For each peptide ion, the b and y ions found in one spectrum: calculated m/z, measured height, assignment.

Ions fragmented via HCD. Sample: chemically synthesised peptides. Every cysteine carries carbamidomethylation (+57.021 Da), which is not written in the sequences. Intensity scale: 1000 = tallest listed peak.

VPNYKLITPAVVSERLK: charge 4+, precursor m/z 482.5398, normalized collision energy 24
- 147.113;10 y1
- 197.128;20 b2
- 316.690;10 y5^2
- 333.538;40 y9^3
- 366.224;30 y6^2
- 367.221;20 y10^3
- 414.753;10 b7^2
- 415.758;20 y7^2
- 451.277;40 y8^2
- 465.276;30 b8^2
- 499.803;210 y9^2
- 549.321;60 b10^2
- 550.327;100 y10^2
- 577.677;130 y15^3
- 598.856;50 b11^2
- 602.330;20 b5
- 606.869;40 y11^2
- 610.028;1000 y16^3
- 632.373;80 y5
- 663.411;20 y12^2
- 731.441;30 y6
- 830.509;10 y7

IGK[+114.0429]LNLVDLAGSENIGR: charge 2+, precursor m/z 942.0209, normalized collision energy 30
- 175.119;40 y1
- 232.140;110 y2
- 345.224;50 y3
- 413.251;670 b3
- 459.267;110 y4
- 526.335;370 b4
- 588.310;60 y5
- 640.378;180 b5
- 675.342;90 y6
- 732.363;500 y7
- 753.462;220 b6
- 803.401;480 y8
- 852.530;160 b7
- 856.968;90 y15^2
- 885.479;110 y16^2
- 916.485;530 y9
- 967.557;60 b8
- 1031.512;1000 y10
- 1080.641;70 b9
- 1130.580;870 y11
- 1151.678;50 b10
- 1208.700;20 b11
- 1243.664;340 y12
- 1357.707;600 y13
- 1470.791;310 y14

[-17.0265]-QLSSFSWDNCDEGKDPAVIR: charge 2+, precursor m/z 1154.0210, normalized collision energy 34
- 175.119;150 y1
- 225.123;30 b2
- 288.203;70 y2
- 312.155;40 b3
- 387.271;30 y3
- 399.187;70 b4
- 546.256;40 b5
- 555.361;1000 y5
- 633.288;50 b6
- 670.388;70 y6
- 687.328;40 y12^2
- 744.841;20 y13^2
- 855.505;90 y8
- 881.397;30 y15^2
- 984.547;60 y9
- 1099.574;40 y10
- 1259.605;50 y11
- 1373.648;50 y12
- 1488.675;80 y13
- 1674.754;30 y14
- 1761.786;20 y15

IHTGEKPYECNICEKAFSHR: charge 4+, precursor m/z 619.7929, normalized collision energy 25
- 175.119;41 y1
- 251.150;288 b2
- 352.198;41 b3
- 373.209;27 y6^2
- 546.278;27 y4
- 604.271;55 y14^3
- 617.315;55 y5
- 644.298;27 b16^3
- 665.298;14 b11^2
- 708.991;123 y17^3
- 711.324;41 y11^2
- 721.840;14 b12^2
- 742.674;1000 y18^3
- 775.846;27 y12^2
- 788.360;27 y19^3
- 857.377;14 y13^2
- 905.904;96 y14^2

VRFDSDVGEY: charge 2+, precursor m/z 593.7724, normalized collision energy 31
- 182.081;1000 y1
- 256.177;20 b2
- 311.124;30 y2
- 360.669;30 b6^2
- 368.145;110 y3
- 410.203;10 b7^2
- 438.714;20 b8^2
- 467.214;10 y4
- 503.235;20 b9^2
- 518.272;80 b4
- 605.304;30 b5
- 720.331;880 b6
- 819.400;360 b7
- 876.421;540 b8
- 1005.464;620 b9

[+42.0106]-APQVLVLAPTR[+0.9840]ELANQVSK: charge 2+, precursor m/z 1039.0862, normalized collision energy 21
- 234.145;80 y2
- 333.213;50 y3
- 339.166;20 b3
- 438.235;190 b4
- 551.319;370 b5
- 575.315;80 y5
- 646.352;70 y6
- 650.387;810 b6
- 759.436;20 y7
- 763.471;760 b7
- 834.508;550 b8
- 888.479;30 y8
- 982.562;600 y18^2
- 1243.664;1000 y11
- 1314.701;740 y12
- 1427.785;350 y13
- 1526.854;120 y14
- 1639.938;30 y15

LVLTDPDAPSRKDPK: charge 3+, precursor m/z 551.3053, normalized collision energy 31
- 147.113;180 y1
- 213.160;410 b2
- 244.166;1000 y2
- 326.244;40 b3
- 359.193;10 y3
- 427.292;10 b4
- 449.759;80 y8^2
- 507.272;10 y9^2
- 555.799;420 y10^2
- 583.314;20 b11^2
- 613.312;110 y11^2
- 663.836;180 y12^2
- 704.875;40 b13^2
- 720.378;420 y13^2
- 753.402;30 b14^2
- 754.398;20 b7
- 769.912;70 y14^2
- 827.473;60 y7
- 898.510;50 y8
- 1013.537;10 y9
- 1110.590;40 y10